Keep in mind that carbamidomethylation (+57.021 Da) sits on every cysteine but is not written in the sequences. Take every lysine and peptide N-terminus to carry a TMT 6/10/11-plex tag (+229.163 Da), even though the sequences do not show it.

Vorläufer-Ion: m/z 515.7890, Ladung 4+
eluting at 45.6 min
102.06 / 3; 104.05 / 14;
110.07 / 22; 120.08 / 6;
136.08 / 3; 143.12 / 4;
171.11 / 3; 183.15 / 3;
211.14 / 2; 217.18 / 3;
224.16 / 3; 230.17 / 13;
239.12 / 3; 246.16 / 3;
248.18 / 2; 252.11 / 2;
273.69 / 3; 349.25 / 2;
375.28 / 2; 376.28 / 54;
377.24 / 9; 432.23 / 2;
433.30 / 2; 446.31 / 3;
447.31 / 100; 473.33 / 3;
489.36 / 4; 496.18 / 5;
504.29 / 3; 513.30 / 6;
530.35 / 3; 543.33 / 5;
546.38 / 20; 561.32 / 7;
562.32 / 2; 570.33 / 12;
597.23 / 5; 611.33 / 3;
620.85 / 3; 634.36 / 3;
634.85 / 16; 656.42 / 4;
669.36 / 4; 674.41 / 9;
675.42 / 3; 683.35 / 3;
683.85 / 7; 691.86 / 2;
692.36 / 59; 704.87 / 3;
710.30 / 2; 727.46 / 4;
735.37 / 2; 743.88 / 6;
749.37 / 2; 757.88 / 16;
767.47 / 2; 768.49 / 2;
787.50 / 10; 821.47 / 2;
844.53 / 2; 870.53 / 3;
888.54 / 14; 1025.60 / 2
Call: FPSLLTHNEN(deam)MVAK - 98%
Modifications: deamidation on N10
Calculated mass: 2059.1178 Da
Mass error: +4.4 ppm
Bond coverage: 12 of 13
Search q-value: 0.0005
Taxon: Rattus norvegicus
Order taken from the database: P2-S3
Fragment annotation: 376.28 [y1]; 447.31 [y2]; 224.16 [y2^2]; 546.38 [y3]; 273.69 [y3^2]; 377.24 [b1]; 561.32 [b3]; 674.41 [b4]; 787.50 [b5]; 888.54 [b6]; 1025.60 [b7]; 513.30 [b7^2]; 570.33 [b8^2]; 634.85 [b9^2]; 692.36 [b10^2]; 757.88 [b11^2]; 870.53 [b6-18]; 504.29 [b7-18^2]; 683.35 [b10-18^2]; 683.85 [b10-17^2]; 749.37 [b11-17^2]; 349.25 [a1]; 143.12 [int. VA-28]; 171.11 [int. VA]; 239.12 [int. TH]; 252.11 [int. HN]; 496.18 [int. HNEN(deam)]; 102.06 [imm(E)]; 104.05 [imm(M)]; 110.07 [imm(H)]; 120.08 [imm(F)]; 230.17 [tag ion]

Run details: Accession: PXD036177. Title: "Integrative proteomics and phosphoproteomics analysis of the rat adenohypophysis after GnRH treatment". Material from Rattus norvegicus was analysed. Conditions of this sample: material: adenohypophysis; multiplexed conditions: negative control and GnRH (gonadorelin) treated. Protease: trypsin. Precursors were fragmented using HCD; instrument: Q Exactive HF.